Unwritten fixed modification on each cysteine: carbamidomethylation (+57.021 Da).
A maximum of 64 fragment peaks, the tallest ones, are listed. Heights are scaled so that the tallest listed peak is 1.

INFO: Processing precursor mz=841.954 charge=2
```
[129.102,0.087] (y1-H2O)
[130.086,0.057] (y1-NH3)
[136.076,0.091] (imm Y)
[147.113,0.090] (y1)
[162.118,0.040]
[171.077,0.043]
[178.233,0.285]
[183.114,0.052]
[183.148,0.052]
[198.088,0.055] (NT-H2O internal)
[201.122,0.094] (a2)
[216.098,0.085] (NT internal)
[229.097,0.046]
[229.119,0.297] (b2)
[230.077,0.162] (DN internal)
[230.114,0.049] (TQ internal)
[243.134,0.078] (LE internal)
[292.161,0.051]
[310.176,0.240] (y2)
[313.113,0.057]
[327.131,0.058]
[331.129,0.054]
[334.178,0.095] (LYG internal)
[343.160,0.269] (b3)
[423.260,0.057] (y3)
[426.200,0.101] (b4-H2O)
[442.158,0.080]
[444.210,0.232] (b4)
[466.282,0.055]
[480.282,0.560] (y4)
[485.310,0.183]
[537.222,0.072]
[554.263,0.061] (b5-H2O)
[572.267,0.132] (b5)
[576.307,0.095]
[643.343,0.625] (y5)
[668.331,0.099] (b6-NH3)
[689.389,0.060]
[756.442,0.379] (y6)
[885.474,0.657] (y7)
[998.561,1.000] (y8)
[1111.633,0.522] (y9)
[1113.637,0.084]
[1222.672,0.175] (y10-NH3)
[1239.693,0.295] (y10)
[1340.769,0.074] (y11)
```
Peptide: LDNTQLLELYGLYK
Estimated confidence: 99%
Also possible: none found
Mods: none; Bond coverage: 12 of 13; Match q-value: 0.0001; From protein: Acyl-CoA-binding domain-containing protein 6 (LOC113502217, A0A7E5WFM1); Species: Trichoplusia ni; Neutral mass: 1681.893 Da

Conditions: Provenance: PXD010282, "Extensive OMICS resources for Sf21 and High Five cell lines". The study covers Spodoptera frugiperda and Trichoplusia ni. The sample: strain: High Five; material: cells; extract: tryptic peptides, high pH reversed-phase prefractionated; method: MaxQuant Andromeda peak list, HCD FTMS. Cleavage enzyme: trypsin. The peak lists were processed by MaxQuant, which moves fragments of known charge to their 1+ m/z.